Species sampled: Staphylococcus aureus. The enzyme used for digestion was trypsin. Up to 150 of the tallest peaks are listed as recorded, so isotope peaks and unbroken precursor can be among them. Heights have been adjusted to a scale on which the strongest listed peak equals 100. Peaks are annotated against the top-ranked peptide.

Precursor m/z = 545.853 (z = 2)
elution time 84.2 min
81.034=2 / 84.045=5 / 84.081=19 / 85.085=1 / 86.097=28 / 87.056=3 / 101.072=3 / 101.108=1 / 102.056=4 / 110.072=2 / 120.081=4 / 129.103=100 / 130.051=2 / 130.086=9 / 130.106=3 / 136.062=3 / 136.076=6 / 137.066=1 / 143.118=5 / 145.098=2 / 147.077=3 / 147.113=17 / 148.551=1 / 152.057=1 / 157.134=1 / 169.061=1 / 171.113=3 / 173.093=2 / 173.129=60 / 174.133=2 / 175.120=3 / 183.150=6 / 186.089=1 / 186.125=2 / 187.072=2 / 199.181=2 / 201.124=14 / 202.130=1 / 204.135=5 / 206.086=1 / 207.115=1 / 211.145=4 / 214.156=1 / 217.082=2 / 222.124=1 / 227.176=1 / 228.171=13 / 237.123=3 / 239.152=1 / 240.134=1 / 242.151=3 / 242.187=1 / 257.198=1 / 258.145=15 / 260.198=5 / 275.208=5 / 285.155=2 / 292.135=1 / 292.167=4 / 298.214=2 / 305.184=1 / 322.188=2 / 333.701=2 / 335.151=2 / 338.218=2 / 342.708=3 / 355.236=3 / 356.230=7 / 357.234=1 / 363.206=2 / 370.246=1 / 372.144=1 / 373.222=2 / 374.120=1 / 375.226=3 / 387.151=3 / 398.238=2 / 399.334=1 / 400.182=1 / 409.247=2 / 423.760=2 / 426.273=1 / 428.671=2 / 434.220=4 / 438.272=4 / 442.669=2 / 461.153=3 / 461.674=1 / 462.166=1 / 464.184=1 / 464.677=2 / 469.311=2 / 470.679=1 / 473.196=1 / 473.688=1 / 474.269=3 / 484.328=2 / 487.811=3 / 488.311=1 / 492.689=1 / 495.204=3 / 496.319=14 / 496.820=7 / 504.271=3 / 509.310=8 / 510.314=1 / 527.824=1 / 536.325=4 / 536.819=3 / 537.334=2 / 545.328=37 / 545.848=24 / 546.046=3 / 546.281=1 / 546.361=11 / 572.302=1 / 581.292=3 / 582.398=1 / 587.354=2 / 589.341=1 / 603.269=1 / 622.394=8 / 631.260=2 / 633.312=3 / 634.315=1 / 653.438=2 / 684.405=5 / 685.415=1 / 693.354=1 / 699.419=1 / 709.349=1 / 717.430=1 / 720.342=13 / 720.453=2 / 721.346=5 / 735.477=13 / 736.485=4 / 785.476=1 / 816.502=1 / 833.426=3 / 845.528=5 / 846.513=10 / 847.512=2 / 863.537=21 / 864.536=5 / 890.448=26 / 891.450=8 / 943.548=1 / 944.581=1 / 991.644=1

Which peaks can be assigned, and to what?
y1 147.113
y2 275.208
y3 438.272
y4 509.310
y5 622.394
y6 735.477
y7 863.537
y8^2+ 496.319
b2 228.171
b3 356.230
b4 469.311
b5 582.398
b6 653.438
b7 816.502
y1-H2O 129.103
y1-NH3 130.086
y2-H2O 257.198
y7-NH3 846.513
y7-NH3^2+ 423.760
y8-NH3^2+ 487.811
b2-NH3 211.145
b3-H2O 338.218
internal LLA 298.214
internal QLL 355.236
internal AYK 363.206
internal KQL 370.246
internal QLLA 426.273
imm(Q-NH3) 84.045
imm(K-NH3) 84.081
imm(L/I) 86.097
imm(Q) 101.072
imm(K) 101.108
imm(Y) 136.076
imm(K-NH3) M+1 85.085
y1-H2O M+1 130.106
b3 M+1 357.234
y8-NH3^2+ M+1 488.311
y8^2+ M+1 496.820
y4 M+1 510.314
y6 M+1 736.485
y7-NH3 M+1 847.512
y7 M+1 864.536

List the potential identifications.
VKQLLAYKK (0.99)
Apparently also in the isolation window: SLGLSEEDLK (2+, m/z 545.79): b2 201.124, b3 258.145, y2 260.198, y3 375.226, y4 504.271, y5 633.312, y6 720.342, y7 833.426, y8 890.448